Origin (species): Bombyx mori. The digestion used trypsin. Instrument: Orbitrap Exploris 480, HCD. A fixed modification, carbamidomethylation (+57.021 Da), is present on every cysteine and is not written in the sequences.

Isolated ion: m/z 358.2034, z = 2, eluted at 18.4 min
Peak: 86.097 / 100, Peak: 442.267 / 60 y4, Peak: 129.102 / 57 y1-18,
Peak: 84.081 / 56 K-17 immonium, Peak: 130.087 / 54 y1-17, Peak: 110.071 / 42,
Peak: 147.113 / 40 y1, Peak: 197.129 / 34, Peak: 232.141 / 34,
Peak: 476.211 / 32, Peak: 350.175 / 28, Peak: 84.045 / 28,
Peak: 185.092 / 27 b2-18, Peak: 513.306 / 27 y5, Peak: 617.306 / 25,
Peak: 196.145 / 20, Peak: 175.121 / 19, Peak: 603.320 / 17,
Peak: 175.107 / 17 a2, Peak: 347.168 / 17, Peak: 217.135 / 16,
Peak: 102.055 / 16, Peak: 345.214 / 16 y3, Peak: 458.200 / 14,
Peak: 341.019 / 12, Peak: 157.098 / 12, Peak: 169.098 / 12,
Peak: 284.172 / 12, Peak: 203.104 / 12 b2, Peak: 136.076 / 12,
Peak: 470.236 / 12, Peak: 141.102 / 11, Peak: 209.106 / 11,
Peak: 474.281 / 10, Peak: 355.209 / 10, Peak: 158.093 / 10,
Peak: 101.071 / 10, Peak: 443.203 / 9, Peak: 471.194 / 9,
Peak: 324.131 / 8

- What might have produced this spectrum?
  TTAPPTK (0.98)

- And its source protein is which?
  Large ribosomal subunit protein eL24 (RpL24, Q5UAR4), residues 125 to 131.

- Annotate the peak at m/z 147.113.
  m/z 147.113 represents y1, namely the last residue (K), charge 1+.

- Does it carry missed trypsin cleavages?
  Zero missed sites.

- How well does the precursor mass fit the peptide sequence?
  Theoretical m/z = 358.2029, thus error = +1.5 ppm.